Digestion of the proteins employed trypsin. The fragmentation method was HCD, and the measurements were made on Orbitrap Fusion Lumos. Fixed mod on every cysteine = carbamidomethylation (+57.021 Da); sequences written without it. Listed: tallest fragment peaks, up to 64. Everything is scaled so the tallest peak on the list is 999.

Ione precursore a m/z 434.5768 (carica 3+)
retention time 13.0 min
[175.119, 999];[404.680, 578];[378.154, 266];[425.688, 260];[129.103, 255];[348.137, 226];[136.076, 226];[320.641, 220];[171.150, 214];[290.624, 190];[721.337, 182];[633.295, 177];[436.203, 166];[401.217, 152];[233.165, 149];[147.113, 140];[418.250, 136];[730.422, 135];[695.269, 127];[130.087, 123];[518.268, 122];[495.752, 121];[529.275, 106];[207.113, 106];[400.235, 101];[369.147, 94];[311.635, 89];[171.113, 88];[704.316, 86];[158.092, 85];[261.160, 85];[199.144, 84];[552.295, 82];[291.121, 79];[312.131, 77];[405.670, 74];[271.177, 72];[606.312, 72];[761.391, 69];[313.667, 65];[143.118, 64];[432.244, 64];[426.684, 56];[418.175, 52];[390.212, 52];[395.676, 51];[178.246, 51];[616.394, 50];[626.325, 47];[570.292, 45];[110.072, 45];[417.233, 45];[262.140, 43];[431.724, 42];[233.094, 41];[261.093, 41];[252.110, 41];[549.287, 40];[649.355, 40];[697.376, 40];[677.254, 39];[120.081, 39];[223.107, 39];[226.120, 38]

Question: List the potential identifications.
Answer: VVLGATKDQGGTR 99%

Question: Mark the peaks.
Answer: y1 (175.119), y4 (390.212), y5 (518.268), y6 (633.295), y7 (761.391), y8++ (431.724), y10++ (495.752), y11++ (552.295), b2 (199.144), y1-NH3 (158.092), a2 (171.150)

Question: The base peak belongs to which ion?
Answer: The ion at m/z 175.119 is y1, corresponding to the last residue (R), charge 1+.

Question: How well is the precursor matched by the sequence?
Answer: The computed m/z is 434.5772; the error is therefore -1.0 ppm.

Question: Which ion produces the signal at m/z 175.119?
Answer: The ion at m/z 175.119 is y1, corresponding to the last residue (R), charge 1+.